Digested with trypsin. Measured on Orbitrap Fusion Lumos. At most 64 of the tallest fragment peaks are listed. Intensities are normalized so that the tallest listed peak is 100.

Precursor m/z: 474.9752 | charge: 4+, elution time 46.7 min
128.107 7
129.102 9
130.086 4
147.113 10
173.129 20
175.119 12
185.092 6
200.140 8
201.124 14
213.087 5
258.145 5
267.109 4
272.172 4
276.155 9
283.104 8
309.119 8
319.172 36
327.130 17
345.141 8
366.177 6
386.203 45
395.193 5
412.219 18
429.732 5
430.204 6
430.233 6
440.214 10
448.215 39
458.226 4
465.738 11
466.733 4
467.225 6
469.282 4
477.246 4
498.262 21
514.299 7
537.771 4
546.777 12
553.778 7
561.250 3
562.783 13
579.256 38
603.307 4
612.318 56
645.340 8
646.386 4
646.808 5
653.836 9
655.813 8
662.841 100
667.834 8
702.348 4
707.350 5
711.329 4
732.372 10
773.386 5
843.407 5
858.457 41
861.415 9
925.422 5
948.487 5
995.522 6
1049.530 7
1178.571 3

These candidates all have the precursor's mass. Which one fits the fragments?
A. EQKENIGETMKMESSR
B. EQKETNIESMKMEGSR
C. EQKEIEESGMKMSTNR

The answer is EQKETNIESMKMEGSR, option B. Matched fragment ions of the b and y series: 3 for A, 8 for B and 3 for C.

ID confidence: 99%
Peak annotations: [(175.12, "y1 +R"), (319.17, "y3 +GS"), (448.22, "y4 +E"), (579.26, "y5 +M"), (707.35, "y6 +K"), (925.42, "y8 +SM"), (386.20, "b3 +EQK"), (440.21, "b11 3+"), (430.20, "y4-H2O"), (561.25, "y5-H2O"), (185.09, "b3-NH3 2+"), (327.13, "int. ETN-H2O"), (345.14, "int. ETN"), (458.23, "int. ETNI")]